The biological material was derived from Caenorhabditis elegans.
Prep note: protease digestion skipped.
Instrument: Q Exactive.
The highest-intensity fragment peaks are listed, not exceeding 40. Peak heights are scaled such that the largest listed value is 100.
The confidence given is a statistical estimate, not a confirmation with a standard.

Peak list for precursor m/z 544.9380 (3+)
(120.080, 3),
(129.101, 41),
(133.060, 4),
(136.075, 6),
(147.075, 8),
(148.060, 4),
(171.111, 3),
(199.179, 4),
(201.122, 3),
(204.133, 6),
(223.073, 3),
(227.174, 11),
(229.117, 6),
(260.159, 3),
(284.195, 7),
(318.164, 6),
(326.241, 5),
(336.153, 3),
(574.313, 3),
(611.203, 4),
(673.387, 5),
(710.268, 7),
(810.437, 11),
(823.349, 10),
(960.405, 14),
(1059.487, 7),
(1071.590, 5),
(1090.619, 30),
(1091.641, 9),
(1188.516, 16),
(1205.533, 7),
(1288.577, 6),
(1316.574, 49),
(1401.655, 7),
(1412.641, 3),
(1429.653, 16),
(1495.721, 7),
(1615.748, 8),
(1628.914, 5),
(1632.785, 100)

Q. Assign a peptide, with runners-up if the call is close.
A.
#1 HNDDEVLHVEQLKG: very strong

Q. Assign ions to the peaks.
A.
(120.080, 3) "?",
(129.101, 41) "?",
(133.060, 4) "?",
(136.075, 6) "?",
(147.075, 8) "?",
(148.060, 4) "?",
(171.111, 3) "?",
(199.179, 4) "?",
(201.122, 3) "?",
(204.133, 6) "y2",
(223.073, 3) "?",
(227.174, 11) "?",
(229.117, 6) "?",
(260.159, 3) "?",
(284.195, 7) "?",
(318.164, 6) "?",
(326.241, 5) "?",
(336.153, 3) "?",
(574.313, 3) "y5",
(611.203, 4) "b5",
(673.387, 5) "y6",
(710.268, 7) "b6",
(810.437, 11) "y7",
(823.349, 10) "b7",
(960.405, 14) "b8",
(1059.487, 7) "b9",
(1071.590, 5) "?",
(1090.619, 30) "?",
(1091.641, 9) "?",
(1188.516, 16) "b10",
(1205.533, 7) "?",
(1288.577, 6) "a11",
(1316.574, 49) "b11",
(1401.655, 7) "a12",
(1412.641, 3) "b12-NH3",
(1429.653, 16) "b12",
(1495.721, 7) "y13",
(1615.748, 8) "?",
(1628.914, 5) "?",
(1632.785, 100) "precursor"

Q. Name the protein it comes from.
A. Neuroendocrine convertase 2 (egl-3, G5ECN9), residues 88 to 101.

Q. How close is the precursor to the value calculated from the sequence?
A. m/z (calc) = 544.9374; error = +1.1 ppm.